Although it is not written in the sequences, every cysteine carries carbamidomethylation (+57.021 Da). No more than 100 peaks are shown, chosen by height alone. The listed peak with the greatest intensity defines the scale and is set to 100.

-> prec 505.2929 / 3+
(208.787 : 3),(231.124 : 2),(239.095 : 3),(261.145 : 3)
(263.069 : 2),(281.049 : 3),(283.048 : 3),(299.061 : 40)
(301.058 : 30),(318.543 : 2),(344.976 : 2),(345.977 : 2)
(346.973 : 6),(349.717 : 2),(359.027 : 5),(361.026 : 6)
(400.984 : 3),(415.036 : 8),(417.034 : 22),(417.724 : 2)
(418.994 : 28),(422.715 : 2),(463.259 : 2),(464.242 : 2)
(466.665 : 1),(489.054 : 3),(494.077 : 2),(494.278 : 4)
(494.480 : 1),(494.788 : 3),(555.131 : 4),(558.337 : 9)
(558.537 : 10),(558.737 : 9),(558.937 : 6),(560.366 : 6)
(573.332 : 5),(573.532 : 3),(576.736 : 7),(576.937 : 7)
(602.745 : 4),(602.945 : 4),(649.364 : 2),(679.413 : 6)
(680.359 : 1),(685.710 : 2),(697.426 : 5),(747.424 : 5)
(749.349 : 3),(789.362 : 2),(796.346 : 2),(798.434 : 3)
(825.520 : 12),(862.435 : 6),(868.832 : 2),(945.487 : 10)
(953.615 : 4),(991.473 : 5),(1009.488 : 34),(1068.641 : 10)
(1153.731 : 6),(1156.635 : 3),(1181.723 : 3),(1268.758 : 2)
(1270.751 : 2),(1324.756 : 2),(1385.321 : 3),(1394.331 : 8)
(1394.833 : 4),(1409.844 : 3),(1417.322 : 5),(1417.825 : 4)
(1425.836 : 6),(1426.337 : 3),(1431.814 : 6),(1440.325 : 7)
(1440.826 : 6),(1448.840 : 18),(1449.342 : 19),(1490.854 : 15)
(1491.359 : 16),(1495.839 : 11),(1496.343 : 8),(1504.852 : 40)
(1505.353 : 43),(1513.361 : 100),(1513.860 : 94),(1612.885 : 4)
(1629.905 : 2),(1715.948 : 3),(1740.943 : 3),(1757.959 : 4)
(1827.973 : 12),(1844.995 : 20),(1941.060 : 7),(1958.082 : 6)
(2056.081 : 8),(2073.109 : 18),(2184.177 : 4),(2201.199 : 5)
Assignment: no confident match
Observed mass: 1512.857 Da

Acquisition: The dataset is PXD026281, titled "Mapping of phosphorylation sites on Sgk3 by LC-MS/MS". The sample was sourced from Homo sapiens. Conditions of this sample: strain: HEK 293T cells (expression host); material: purified recombinant Sgk3 protein; extract: GluC digest. For digestion, Glu-C was used. Tandem mass spectra were obtained on Q Exactive. Fragments with a clear isotope pattern were recalculated as singly charged ions.